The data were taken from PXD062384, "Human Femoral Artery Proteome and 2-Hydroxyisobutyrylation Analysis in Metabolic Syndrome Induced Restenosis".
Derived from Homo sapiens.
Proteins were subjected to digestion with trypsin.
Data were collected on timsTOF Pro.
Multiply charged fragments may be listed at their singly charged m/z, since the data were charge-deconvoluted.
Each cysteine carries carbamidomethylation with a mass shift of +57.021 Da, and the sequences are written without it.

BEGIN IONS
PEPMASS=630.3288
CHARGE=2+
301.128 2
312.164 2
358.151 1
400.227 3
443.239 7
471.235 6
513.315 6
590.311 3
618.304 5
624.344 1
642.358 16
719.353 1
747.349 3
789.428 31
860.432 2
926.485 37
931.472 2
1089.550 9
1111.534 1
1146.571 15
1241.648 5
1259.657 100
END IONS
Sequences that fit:
1) LGYHFELAGPR, very high, 99%
Modifications: none
Elemental formula: C59H86N16O15
Calculated monoisotopic mass: 1258.6459 Da
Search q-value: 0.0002
Neutral mass: 1258.643 Da
What each peak is:
301.128,int(YH)
312.164,y3-17
358.151,int(GYH)
400.227,y4
443.239,a4
471.235,b4
513.315,y5
590.311,a5
618.304,b5
624.344,y6-18
642.358,y6
719.353,a6
747.349,b6
789.428,y7
860.432,b7
926.485,y8
931.472,b8
1089.550,y9
1146.571,y10
1259.657,prec